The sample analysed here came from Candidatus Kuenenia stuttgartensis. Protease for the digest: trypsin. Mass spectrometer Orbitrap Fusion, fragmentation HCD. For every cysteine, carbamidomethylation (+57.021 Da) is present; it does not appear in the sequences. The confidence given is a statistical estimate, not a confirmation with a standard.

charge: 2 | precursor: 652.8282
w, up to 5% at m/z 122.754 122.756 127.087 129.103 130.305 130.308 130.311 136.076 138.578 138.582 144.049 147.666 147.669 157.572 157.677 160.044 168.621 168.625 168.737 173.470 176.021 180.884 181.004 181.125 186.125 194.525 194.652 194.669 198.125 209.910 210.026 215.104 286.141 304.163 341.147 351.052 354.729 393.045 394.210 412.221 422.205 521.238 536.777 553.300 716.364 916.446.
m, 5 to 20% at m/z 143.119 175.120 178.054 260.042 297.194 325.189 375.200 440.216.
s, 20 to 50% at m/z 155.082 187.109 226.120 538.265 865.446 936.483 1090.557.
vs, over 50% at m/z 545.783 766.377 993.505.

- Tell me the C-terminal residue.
  Arginine, written R.

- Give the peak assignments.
  m/z 127.09: int PG-CO
m/z 136.08: immonium Y
m/z 155.08: int PG
m/z 175.12: y1
m/z 187.11: a2
m/z 215.10: b2
m/z 226.12: int PGA
m/z 286.14: int AVD
m/z 304.16: y2
m/z 325.19: int VPGA
m/z 375.20: y3
m/z 412.22: a5
m/z 422.21: b5-H2O
m/z 440.22: b5
m/z 521.24: y4-NH3
m/z 536.78: y10-H2O 2+
m/z 538.27: y4
m/z 545.78: y10 2+
m/z 553.30: int PGAVDL
m/z 766.38: y6
m/z 865.45: y7
m/z 936.48: y8
m/z 993.51: y9
m/z 1090.56: y10

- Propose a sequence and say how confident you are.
  DVPGAVDLYAER
ID confidence: 99%
Runners-up: nothing close

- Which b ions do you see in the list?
  b2 and b5.

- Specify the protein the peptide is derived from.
  Cobalt-zinc-cadmium resistance protein CzcA (czcA, Q1Q4X2, Kuenenia stuttgartiensis), residues 721 to 732.